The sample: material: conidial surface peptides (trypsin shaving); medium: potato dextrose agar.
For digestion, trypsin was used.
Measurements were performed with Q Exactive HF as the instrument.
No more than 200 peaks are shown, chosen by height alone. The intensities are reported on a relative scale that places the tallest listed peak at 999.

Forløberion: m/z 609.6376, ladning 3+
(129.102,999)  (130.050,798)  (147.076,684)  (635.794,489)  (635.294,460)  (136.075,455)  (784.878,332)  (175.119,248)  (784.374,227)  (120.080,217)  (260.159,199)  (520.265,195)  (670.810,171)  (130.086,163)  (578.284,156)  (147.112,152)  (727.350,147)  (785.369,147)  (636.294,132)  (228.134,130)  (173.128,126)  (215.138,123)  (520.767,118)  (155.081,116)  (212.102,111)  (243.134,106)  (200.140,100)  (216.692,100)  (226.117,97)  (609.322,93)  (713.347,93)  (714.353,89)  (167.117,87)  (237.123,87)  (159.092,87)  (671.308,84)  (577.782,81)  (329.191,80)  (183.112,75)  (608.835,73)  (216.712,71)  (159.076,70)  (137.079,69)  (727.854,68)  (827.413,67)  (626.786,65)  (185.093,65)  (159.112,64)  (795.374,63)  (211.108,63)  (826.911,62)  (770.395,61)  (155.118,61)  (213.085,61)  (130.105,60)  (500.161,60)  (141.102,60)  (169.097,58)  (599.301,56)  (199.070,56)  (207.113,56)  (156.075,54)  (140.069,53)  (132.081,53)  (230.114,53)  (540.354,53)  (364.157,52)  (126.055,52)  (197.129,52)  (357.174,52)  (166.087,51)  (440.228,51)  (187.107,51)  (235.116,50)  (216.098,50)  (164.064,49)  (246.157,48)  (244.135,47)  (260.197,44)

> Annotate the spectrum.
- 147.076: y1
- 260.159: y2
- 243.134: b2
- 520.265: b9(2+)
- 577.782: b10(2+)
- 635.294: b11(2+)
- 670.810: b12(2+)
- 727.350: b13(2+)
- 784.374: b14(2+)
- 130.050: y1-17
- 357.174: y3-17
- 626.786: b11-17(2+)
- 215.138: a2
- 500.161: PGDDD internal
- 520.767: b9(2+) M+1
- 635.794: b11(2+) M+1
- 636.294: b11(2+) M+2
- 671.308: b12(2+) M+1
- 727.854: b13(2+) M+1
- 784.878: b14(2+) M+1

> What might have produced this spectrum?
IESQRRPGDDDALNLQ
Match confidence: confident

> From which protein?
Conidiation-specific protein 6 (CNMCM8927_007603, A0AAN6BNW7, Aspergillus lentulus), residues 100 to 115 (not unique: other genes encoding it, 2).

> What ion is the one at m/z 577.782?
The signal at m/z 577.782 corresponds to b10(2+), namely the first 10 residues (IESQRRPGDD), charge 2+.

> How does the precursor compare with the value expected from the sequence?
The expected m/z is 609.6379, making the error -0.5 ppm.